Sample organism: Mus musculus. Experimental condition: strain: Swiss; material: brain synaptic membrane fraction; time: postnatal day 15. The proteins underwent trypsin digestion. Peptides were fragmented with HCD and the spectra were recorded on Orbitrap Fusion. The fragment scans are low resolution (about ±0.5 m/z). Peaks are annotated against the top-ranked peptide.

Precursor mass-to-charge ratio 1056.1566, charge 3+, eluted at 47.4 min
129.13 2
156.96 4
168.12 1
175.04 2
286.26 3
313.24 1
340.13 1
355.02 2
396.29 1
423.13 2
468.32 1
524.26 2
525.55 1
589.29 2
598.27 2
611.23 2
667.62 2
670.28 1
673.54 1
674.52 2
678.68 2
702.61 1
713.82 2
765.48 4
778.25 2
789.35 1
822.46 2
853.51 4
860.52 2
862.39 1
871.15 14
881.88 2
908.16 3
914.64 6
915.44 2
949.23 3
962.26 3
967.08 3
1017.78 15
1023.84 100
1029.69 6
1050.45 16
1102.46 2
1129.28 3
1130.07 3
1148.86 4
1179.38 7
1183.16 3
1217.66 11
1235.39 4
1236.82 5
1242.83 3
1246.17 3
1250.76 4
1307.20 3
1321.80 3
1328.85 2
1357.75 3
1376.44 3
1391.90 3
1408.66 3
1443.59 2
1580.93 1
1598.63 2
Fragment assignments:
  1217.66 y15
  765.48 y18 2+
  871.15 y21 2+
  914.64 y22 2+
  1250.76 y29 2+
  1357.75 y31 2+
  286.26 b2
  1102.46 y14-H2O
  468.32 b4-H3PO4
  860.52 b8-H3PO4
  1408.66 b13-H2O
  1023.84 parent-H3PO4 3+
  1050.45 parent-H2O 3+
Best match: RES[+79.9663]LTSFGNGPLSPGGPSKPGGGGGGPGSSSTSR
Assignment confidence: 0.80
Runners-up: RESLT[+79.9663]SFGNGPLSPGGPSKPGGGGGGPGSSSTSR (confidence 0.05); RESLTS[+79.9663]FGNGPLSPGGPSKPGGGGGGPGSSSTSR (confidence 0.05)
From protein: Inositol 1,4,5-trisphosphate-gated calcium channel ITPR1 (Itpr1, P11881); Residues: 1753-1786; Organism: Mus musculus; Observed mass: 3165.448 Da